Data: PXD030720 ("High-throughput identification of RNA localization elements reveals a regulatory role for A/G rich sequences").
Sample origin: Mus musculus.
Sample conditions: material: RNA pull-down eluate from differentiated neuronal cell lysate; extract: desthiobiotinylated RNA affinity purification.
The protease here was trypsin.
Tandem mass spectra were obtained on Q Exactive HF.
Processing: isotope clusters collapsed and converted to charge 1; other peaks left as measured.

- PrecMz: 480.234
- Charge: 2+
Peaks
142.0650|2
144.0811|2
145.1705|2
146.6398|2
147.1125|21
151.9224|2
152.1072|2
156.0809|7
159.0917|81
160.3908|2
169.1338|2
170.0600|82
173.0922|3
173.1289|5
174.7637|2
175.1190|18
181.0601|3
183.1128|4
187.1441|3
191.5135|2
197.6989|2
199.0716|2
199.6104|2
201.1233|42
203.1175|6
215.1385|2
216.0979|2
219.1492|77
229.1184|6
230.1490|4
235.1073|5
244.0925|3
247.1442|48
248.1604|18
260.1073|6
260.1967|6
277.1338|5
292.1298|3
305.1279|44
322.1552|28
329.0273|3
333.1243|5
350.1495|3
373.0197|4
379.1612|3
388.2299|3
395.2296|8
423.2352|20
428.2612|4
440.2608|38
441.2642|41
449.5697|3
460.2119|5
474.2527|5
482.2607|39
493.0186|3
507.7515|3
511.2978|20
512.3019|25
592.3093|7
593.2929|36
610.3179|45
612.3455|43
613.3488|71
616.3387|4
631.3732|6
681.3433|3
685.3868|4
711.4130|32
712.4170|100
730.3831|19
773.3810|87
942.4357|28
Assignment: WYQSFTK
Confidence: 99%
Calculated mass: 958.4549 Da; Matched intensity: 30%; Cleavages seen: 6 of 6; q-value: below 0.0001; Source protein: Large ribosomal subunit protein mL65 (Mrps30, Q9D0G0); Location: 105-111; Species: Mus musculus; Neutral mass: 958.453 Da
Explained peaks:
- y6, 773.3810
- imm W, 159.0917
- y5, 610.3179
- y4, 482.2607
- y5-NH3, 593.2929
- a2, 322.1552
- y1, 147.1125
- y2, 248.1604
- y3, 395.2296
- y5-H2O, 592.3093
- y2-H2O, 230.1490
- int. YQS, 379.1612
- b2, 350.1495